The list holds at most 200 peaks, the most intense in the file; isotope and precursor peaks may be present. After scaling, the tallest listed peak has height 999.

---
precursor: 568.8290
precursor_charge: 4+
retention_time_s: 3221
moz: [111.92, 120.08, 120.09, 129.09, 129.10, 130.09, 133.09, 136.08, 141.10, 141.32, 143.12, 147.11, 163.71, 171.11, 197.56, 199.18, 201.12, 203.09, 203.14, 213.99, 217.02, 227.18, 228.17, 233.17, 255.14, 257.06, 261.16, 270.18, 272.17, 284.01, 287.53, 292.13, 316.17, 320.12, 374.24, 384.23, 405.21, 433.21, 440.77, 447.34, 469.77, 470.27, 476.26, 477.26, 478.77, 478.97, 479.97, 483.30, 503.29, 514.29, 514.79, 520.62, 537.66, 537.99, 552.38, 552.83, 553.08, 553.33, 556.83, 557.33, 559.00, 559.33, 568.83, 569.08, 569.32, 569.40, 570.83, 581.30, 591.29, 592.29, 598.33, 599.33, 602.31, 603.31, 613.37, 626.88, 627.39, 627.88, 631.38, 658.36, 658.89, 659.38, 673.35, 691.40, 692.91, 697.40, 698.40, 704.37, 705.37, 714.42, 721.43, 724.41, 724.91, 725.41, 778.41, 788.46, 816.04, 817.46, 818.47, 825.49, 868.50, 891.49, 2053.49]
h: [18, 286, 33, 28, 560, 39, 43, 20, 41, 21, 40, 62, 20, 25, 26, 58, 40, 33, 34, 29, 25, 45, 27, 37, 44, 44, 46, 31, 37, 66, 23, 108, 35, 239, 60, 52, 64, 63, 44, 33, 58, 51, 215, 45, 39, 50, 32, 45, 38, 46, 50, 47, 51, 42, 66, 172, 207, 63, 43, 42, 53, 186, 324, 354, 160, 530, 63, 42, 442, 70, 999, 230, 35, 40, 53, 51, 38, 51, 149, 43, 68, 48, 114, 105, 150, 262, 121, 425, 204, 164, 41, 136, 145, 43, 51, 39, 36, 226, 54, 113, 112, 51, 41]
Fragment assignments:
- y1 +K, 147.11
- y2 +N, 261.16
- y3 +L, 374.24
- y4 +E, 503.29
- y5 +K, 631.38
- y6 +M(ox), 778.41
- y7 +I, 891.49
- y11^2, 658.89
- y12^2 +M, 724.41
- y13^2 +K, 788.46
- y14^3 +V, 559.00
- b3 +RVQ, 384.23
- b4 +V, 483.30
- b5 +D, 598.33
- b6 +V, 697.40
- b7 +K, 825.49
- b8^2 +M, 478.77
- b9^2 +A, 514.29
- b10^2 +I, 570.83
- b12^2 +LQ, 691.40
- y1-H2O, 129.10
- y1-NH3, 130.09
- y5-H2O, 613.37
- y6-CH4SO, 714.42
- y11-CH4SO^2, 626.88
- b2-NH3^2, 120.08
- b5-NH3, 581.30
- b8-H2O^2, 469.77
- prec-CH4SO^4, 552.83
- prec^4, 568.83
- internal MAI, 316.17
- b8-H2O^2 M+1, 470.27
- b9^2 M+1, 514.79
- prec-CH4SO^4 M+1, 553.08
- prec-CH4SO^4 M+2, 553.33
- prec^4 M+1, 569.08
- b5 M+1, 599.33
- y11-CH4SO^2 M+1, 627.39
- b6 M+1, 698.40
- y12^2 M+1, 724.91
- y12^2 M+2, 725.41
Assignment: RVQVDVKMAILQIM(ox)KELNK (confidence 0.99)
Chemical formula: C99H178N28O28S2; Monoisotopic mass: 2271.2807 Da; Share of listed intensity explained: 52%; Bonds covered: 15 of 18; From protein: Transcription intermediary factor 1-beta (TRIM28, Q13263); Location: 290-308; Organism: Homo sapiens; Precursor neutral mass: 2271.287 Da; Residues whose order the peaks leave open: R1-Q3, L11-Q12

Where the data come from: Organism of origin: Homo sapiens. Digestion protease: trypsin. Frag. method: HCD.